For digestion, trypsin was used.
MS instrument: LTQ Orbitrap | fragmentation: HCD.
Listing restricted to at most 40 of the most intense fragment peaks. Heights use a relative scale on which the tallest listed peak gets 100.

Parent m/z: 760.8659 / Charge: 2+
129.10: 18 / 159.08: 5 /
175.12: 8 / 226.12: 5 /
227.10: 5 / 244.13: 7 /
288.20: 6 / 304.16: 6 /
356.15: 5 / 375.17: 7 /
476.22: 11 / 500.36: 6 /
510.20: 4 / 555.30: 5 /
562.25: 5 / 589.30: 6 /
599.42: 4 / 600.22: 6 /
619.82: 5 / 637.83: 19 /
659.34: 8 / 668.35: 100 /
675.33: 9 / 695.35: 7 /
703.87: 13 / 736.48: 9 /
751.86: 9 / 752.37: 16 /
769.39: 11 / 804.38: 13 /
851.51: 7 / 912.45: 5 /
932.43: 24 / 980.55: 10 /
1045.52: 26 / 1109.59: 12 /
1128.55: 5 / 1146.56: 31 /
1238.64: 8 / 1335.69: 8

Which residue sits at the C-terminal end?
Residue: arginine (R).

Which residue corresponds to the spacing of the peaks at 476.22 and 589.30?
A residue mass of 113.08, that of leucine or isoleucine (L/I), matches the observed gap of 113.08.

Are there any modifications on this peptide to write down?
No.

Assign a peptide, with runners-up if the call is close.
MDKTLQELEEER
Assignment confidence: confident

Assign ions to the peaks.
{"175.12": "y1", "244.13": "internal DK", "304.16": "y2", "375.17": "b3", "476.22": "b4", "562.25": "y4", "589.30": "b5", "637.83": "y10 2+", "675.33": "y5", "695.35": "y11 2+", "751.86": "parent-H2O 2+", "752.37": "parent-H2O 2+ iso1", "804.38": "y6", "932.43": "y7", "1045.52": "y8", "1128.55": "y9-H2O", "1146.56": "y9"}